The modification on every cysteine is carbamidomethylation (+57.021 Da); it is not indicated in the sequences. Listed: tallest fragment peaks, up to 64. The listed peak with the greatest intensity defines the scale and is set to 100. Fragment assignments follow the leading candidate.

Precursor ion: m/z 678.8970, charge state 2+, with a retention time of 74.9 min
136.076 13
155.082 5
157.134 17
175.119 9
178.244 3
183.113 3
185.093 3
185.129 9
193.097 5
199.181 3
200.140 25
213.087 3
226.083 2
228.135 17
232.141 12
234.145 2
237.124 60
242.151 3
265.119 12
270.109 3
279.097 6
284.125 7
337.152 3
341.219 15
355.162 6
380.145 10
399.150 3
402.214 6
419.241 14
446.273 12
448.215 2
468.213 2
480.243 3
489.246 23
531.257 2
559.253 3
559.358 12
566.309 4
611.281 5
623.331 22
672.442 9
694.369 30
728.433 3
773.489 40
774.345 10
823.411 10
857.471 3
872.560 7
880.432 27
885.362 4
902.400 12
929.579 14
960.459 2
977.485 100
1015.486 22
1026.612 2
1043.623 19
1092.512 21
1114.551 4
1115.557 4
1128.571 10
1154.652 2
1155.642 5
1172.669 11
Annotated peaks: a2 = 157.134; y1 = 175.119; b2 = 185.129; y4 = 446.273; b5-NH3 = 468.213; y5 = 559.358; y6 = 672.442; y7 = 773.489; y8 = 872.560; y9 = 929.579; y10 = 1043.623; y11-H2O = 1154.652; y11-NH3 = 1155.642; y11 = 1172.669
Best match: ALENGVTIIGLTR
Conf.: 0.99
Molecular formula: C59H105N17O19
Intensity explained: 23%
Backbone bonds with an ion: 9 of 12
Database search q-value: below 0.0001
Species: Moorella thermoacetica
Neutral mass: 1355.779 Da
Order not fixed by the main ion series: A1-L2, G10-T12
Probable second peptide in the scan: TYDPGEAGFPFR (2+), giving b2 = 265.119; b3 = 380.145; y3 = 419.241; y4 = 566.309; y5 = 623.331; y6 = 694.369; y7 = 823.411; y8 = 880.432; y9 = 977.485; y10 = 1092.512

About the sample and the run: The sample was prepared from Moorella thermoacetica ATCC 39073. The protease used was trypsin. These are HCD spectra acquired on Orbitrap Fusion Lumos.